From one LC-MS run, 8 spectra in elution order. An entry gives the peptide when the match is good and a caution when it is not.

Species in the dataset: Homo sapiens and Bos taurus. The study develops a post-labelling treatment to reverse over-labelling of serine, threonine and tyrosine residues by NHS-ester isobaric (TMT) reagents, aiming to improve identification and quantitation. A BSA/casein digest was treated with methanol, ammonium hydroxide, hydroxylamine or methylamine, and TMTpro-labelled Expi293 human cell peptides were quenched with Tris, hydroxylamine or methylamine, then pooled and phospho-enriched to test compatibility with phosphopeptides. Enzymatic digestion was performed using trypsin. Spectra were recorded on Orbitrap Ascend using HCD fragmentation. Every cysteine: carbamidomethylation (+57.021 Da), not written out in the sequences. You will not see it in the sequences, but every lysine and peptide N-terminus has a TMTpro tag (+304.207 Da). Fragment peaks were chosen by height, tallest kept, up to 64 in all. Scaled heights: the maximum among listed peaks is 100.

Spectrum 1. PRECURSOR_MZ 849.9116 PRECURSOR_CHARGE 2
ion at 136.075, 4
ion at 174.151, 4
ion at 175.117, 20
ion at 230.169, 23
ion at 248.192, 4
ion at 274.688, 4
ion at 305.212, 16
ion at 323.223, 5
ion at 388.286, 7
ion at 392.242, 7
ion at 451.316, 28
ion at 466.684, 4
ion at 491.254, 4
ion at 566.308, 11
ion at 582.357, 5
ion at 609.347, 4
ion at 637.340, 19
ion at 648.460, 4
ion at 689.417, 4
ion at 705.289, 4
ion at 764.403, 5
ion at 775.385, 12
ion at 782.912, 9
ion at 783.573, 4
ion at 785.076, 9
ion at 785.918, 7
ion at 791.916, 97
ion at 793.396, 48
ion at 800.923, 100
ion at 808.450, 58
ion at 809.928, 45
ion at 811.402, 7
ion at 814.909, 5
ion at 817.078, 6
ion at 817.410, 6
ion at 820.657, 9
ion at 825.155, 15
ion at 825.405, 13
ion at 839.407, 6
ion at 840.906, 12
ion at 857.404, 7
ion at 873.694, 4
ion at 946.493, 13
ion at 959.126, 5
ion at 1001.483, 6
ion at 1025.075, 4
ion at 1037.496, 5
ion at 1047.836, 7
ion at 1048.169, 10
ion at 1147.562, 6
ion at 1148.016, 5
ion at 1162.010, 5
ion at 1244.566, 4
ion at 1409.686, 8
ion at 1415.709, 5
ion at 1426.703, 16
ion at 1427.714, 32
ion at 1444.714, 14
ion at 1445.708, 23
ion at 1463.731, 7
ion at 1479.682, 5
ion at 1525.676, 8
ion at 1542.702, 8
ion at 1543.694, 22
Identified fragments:
800.923,precursor-H3PO4^2+
808.450,y4
793.396,b6-H3PO4
451.316,y1
637.340,b4
305.212,tag ion
840.906,precursor-H2O^2+
566.308,b3
392.242,b1
582.357,y2
609.347,a4
Top hit: SSSASS(ph)PEMK
Assignment confidence: 0.80
Close rivals: SSSAS(ph)SPEMK (0.20)

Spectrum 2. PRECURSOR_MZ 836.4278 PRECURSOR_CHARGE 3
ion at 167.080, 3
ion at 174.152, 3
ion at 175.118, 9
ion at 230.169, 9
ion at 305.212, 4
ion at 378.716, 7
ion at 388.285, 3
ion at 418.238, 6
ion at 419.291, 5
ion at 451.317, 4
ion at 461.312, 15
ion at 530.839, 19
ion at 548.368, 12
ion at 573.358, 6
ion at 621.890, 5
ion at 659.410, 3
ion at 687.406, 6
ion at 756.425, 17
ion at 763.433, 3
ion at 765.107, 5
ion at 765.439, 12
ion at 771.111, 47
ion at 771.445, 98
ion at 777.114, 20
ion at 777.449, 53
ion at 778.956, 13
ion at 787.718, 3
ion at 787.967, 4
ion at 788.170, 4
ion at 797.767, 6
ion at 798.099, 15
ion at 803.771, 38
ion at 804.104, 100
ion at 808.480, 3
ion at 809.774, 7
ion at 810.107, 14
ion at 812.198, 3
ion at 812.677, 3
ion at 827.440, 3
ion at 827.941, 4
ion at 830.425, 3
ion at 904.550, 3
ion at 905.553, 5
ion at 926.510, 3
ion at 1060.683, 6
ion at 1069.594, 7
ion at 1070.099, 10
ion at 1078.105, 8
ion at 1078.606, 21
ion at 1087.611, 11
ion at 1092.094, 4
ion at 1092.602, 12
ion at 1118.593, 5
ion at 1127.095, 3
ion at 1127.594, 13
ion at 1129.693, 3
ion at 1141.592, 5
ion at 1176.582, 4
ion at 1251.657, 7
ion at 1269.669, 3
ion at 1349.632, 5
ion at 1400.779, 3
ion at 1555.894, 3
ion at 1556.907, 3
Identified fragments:
804.104,precursor-H3PO4^3+ M+1
803.771,precursor-H3PO4^3+
530.839,y7^2+
756.425,b4-H3PO4
461.312,b1
175.118,y1
378.716,b4-H3PO4^2+
418.238,y4
687.406,b3
1349.632,b9-H3PO4
621.890,y9-H3PO4^2+
827.941,y12^2+ M+1
305.212,tag ion
1556.907,y12-H3PO4 M+1
830.425,precursor-H2O^3+
827.440,y12^2+
659.410,a3
1129.693,y8-H3PO4
1555.894,y12-H3PO4
Top hit: RPES(ph)PSEIS(ph)PIKGSVR
Assignment confidence: 0.98
PTMs: phosphorylation on S4 and phosphorylation on S9
Precursor mass error: -9.1 ppm
Stretches of unproven order: P2-E3, P5-S9, P10-K12, G13-V15

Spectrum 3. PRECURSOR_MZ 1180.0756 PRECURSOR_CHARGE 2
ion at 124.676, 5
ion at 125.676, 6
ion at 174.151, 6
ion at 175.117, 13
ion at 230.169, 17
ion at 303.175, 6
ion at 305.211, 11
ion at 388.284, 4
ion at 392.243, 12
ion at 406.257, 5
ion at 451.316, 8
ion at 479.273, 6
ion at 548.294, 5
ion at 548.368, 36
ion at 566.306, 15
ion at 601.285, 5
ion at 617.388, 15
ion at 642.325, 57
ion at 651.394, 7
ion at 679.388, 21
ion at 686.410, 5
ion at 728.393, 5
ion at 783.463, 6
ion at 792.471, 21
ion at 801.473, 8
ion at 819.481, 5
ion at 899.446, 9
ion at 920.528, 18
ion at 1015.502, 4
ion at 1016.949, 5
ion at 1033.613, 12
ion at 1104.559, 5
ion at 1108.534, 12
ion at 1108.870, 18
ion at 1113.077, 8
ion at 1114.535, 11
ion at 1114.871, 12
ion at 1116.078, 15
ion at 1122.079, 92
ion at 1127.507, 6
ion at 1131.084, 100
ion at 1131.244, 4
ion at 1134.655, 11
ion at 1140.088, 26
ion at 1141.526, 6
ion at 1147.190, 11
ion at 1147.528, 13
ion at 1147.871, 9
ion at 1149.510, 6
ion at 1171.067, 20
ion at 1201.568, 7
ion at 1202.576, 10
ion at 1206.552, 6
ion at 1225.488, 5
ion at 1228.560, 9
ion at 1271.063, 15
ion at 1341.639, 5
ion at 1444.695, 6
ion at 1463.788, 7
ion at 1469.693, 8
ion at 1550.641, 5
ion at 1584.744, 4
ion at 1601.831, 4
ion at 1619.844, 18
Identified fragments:
1131.084,precursor-H3PO4^2+
642.325,y5
679.388,b4
792.471,b5
1171.067,precursor-H2O^2+
920.528,b6
1619.844,b13-H3PO4
566.306,b3
175.117,y1
1033.613,b7
392.243,b1
1134.655,b8
305.211,tag ion
1228.560,y11-H3PO4
1469.693,y13-H3PO4
1463.788,b11
651.394,a4
1127.507,y10-H3PO4
479.273,b2
303.175,y2
1341.639,y12-H3PO4
1550.641,y13-NH3
548.294,b3-H2O
1225.488,y10
Top hit: SSSLIQLTSQNSS(ph)PNQQR
Assignment confidence: 0.90
Close rivals: SSSLIQLTSQNS(ph)SPNQQR (0.05)
PTMs: phosphorylation on S13
Precursor mass error: -5.7 ppm
Stretches of unproven order: S9-N11, S12-S13, P14-Q16

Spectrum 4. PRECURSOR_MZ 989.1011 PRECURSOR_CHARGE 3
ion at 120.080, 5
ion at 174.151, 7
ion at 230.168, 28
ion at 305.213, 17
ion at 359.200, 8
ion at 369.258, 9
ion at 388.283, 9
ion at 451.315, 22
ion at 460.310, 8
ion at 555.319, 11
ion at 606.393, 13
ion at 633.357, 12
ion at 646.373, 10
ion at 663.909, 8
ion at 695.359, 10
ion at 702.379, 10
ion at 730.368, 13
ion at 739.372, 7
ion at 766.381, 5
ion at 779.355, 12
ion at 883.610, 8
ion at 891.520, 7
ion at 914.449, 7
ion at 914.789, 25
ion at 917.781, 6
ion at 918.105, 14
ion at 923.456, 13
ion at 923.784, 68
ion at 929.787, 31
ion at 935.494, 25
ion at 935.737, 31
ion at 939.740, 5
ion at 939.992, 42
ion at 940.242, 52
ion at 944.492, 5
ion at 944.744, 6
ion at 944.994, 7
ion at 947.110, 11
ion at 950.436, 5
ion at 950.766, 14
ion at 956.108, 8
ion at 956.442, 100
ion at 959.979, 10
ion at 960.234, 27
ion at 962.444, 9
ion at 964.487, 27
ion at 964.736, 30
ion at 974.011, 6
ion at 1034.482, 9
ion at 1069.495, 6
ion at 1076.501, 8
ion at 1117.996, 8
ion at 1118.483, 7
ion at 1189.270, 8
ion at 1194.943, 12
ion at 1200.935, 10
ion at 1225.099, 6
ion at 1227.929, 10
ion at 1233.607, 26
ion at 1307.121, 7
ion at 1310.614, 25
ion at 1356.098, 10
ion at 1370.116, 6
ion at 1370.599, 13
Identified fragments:
956.442,precursor-H3PO4^3+
1310.614,y10
305.213,tag ion
779.355,b11-H3PO4^2+
633.357,b3
702.379,b4-H3PO4
1034.482,y17-H3PO4^2+
1117.996,y18-H3PO4^2+
1076.501,y8
766.381,y6
120.080,F immonium
Top hit: GRDS(ph)PYQSRGS(ph)PHYFSPFRPY
Assignment confidence: 0.50
Close rivals: GRDS(ph)PYQSRGSPHYFSPFRPY(ph) (0.15); GRDS(ph)PYQS(ph)RGSPHYFSPFRPY (0.10)

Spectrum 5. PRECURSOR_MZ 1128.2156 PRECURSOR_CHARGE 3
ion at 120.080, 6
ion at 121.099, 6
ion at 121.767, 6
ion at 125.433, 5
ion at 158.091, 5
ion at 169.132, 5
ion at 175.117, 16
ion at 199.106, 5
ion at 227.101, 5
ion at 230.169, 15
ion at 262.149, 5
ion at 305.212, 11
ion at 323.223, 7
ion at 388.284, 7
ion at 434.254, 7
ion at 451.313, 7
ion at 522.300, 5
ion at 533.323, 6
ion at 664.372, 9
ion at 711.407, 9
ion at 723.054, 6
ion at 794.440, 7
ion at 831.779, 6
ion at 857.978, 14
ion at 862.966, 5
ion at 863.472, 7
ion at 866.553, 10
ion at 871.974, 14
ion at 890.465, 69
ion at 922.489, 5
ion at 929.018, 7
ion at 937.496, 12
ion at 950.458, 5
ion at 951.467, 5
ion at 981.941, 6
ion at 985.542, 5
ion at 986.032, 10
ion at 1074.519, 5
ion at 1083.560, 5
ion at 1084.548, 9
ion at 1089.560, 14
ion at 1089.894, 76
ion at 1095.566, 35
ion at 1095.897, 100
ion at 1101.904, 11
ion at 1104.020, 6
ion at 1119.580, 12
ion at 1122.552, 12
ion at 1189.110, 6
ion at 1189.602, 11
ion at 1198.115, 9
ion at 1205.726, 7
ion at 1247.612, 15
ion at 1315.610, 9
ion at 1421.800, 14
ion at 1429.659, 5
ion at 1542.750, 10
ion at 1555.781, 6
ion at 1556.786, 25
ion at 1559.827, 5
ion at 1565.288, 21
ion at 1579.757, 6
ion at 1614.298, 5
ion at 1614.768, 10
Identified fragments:
1095.897,precursor-H3PO4^3+ M+1
890.465,y8
1095.566,precursor-H3PO4^3+
175.117,y1
1421.800,b7
871.974,b10^2+
1122.552,precursor-NH3^3+
305.212,tag ion
866.553,b2
1542.750,y15-H3PO4
1315.610,y13-H3PO4
664.372,y6
1198.115,b17-H3PO4^2+
711.407,b7^2+
434.254,b1
863.472,b10-H2O^2+ M+1
1205.726,b5
794.440,b9-H2O^2+
120.080,F immonium
1555.781,b24-H3PO4^2+
262.149,y2
1074.519,y10-H3PO4
985.542,b12^2+
1429.659,y14-H3PO4
862.966,b10-H2O^2+
158.091,y1-NH3
522.300,y4
Top hit: EKPELSEPSHLNGPSS(ph)DPEAAFLSR
Assignment confidence: 0.75
Close rivals: EKPELSEPSHLNGPS(ph)SDPEAAFLSR (0.25)

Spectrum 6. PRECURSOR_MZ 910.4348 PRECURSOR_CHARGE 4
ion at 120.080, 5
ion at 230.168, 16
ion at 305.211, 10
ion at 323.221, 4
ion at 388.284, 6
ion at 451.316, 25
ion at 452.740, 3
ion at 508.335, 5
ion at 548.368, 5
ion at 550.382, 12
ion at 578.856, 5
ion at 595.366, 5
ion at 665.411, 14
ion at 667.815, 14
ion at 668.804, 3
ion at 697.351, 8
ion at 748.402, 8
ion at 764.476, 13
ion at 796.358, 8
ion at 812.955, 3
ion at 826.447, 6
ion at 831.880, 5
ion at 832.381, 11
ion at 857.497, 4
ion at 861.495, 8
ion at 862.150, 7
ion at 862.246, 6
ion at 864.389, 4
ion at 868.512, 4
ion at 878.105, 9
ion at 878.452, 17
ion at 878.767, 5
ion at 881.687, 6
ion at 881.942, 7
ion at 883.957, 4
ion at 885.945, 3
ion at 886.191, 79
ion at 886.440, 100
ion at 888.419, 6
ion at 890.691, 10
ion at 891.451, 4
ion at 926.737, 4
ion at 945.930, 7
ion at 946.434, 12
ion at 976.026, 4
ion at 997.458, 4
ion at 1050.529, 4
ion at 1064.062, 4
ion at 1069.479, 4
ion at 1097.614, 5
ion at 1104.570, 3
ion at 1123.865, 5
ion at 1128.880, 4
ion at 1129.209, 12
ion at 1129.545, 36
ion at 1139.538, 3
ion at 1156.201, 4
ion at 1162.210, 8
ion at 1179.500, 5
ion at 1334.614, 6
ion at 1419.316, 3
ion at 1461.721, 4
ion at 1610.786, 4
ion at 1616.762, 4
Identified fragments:
451.316,y1
667.815,b9^2+
946.434,b14^2+ M+1
305.211,tag ion
796.358,b11^2+
945.930,b14^2+
888.419,b13^2+
1334.614,b9
831.880,b12^2+
578.856,y5^2+
508.335,y2
120.080,F immonium
595.366,y3
885.945,precursor-H3PO4^4+
452.740,b6^2+
Top hit: GRAEGEWEDQEALDYFS(ph)DKESGK
Assignment confidence: 0.65
Close rivals: GRAEGEWEDQEALDY(ph)FSDKESGK (0.20)

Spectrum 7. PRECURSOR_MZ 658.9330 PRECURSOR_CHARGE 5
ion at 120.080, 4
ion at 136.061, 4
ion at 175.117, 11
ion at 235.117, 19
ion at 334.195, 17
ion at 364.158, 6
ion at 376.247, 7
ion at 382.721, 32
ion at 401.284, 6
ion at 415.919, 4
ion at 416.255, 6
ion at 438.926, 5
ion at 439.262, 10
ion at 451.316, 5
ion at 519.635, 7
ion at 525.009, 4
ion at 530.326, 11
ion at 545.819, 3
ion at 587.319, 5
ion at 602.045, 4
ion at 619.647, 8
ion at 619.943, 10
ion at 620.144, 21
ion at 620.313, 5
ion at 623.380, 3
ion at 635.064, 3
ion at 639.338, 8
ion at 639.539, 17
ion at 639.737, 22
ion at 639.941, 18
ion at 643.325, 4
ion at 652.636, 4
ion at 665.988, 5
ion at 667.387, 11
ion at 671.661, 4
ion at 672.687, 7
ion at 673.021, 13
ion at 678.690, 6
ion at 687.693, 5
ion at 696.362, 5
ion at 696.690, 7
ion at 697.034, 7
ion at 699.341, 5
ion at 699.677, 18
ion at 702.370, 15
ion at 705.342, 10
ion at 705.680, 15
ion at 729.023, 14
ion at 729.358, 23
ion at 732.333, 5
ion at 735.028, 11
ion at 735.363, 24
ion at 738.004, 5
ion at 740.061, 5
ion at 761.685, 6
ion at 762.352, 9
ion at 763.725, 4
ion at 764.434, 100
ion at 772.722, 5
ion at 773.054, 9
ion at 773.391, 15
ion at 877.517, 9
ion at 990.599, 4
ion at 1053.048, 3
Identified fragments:
764.434,y6
382.721,y6^2+
639.737,precursor-H3PO4^5+ M+2
639.941,precursor-H3PO4^5+ M+3
639.539,precursor-H3PO4^5+ M+1
334.195,y5^2+
530.326,y4
175.117,y1
667.387,y5
439.262,y7^2+
877.517,y7
639.338,precursor-H3PO4^5+
376.247,b1
364.158,int(PHE)
401.284,y3
990.599,y8
623.380,b6-H3PO4^2+
Top hit: APS(ph)RKDS(ph)LESDSSTAIIPHELIR
Assignment confidence: 0.20
Close rivals: APS(ph)RKDSLES(ph)DSSTAIIPHELIR (0.15); APS(ph)RKDSLESDS(ph)STAIIPHELIR (0.10); APS(ph)RKDSLESDSS(ph)TAIIPHELIR (0.10)

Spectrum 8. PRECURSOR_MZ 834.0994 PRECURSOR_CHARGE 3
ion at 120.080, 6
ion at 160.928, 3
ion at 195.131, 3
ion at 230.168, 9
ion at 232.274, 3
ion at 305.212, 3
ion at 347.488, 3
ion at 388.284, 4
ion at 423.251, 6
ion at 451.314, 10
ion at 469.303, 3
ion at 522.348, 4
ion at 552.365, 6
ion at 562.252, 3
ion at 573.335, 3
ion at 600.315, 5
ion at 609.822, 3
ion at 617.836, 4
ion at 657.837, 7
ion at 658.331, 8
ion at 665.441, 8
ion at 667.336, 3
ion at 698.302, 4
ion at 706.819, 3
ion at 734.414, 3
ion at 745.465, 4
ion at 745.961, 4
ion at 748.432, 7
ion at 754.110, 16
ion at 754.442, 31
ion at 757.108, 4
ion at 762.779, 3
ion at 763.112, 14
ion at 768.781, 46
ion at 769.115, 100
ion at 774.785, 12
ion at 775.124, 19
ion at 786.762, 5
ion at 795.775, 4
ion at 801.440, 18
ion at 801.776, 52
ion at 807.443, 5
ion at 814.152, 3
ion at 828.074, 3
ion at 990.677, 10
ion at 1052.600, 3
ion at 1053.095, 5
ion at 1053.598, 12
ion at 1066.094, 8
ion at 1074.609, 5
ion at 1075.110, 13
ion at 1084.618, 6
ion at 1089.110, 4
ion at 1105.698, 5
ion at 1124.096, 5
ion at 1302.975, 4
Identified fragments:
801.776,precursor-H3PO4^3+ M+1
801.440,precursor-H3PO4^3+
990.677,y6
451.314,y1
665.441,y3
552.365,y2
1105.698,y7
745.961,y10^2+ M+1
745.465,y10^2+
698.302,b8^2+
706.819,b9-H3PO4^2+
305.212,tag ion
Top hit: S(ph)TS(ph)RDRLDDIIVLTK
Assignment confidence: 0.50
Close rivals: S(ph)T(ph)SRDRLDDIIVLTK (0.25); ST(ph)S(ph)RDRLDDIIVLTK (0.15)